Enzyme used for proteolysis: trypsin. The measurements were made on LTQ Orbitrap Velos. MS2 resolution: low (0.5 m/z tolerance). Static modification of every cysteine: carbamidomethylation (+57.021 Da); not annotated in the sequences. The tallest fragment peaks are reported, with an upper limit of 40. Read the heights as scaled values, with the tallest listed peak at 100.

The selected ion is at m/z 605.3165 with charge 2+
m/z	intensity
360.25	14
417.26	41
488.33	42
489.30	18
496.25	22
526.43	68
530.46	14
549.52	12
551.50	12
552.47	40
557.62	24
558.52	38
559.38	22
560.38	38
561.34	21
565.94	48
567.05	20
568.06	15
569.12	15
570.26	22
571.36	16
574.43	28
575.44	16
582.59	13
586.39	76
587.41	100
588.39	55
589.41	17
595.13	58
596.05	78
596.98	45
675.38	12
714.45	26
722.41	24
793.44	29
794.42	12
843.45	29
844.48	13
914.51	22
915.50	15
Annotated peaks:
  360.25 y_3
  417.26 y_4
  488.33 y_5
  714.45 y_7
  843.45 y_8
  914.51 y_9
  526.43 y_10²⁺
  496.25 b_5
  722.41 b_7
  793.44 b_8
  596.05 precursor-H2O²⁺
  489.30 y_5 13C
  794.42 b_8 13C
  844.48 y_8 13C
  915.50 y_9 13C
ID: GTHAELLAGQGR
Assignment confidence: 99%
PTMs: none; Formula: C50H84N18O17; Calculated monoisotopic mass: 1208.6262 Da; Intensity explained: 37%; Cleavages seen: 7 of 11; Measured neutral mass: 1208.618 Da; Stretches of unproven order: G1-T2, Q10-R12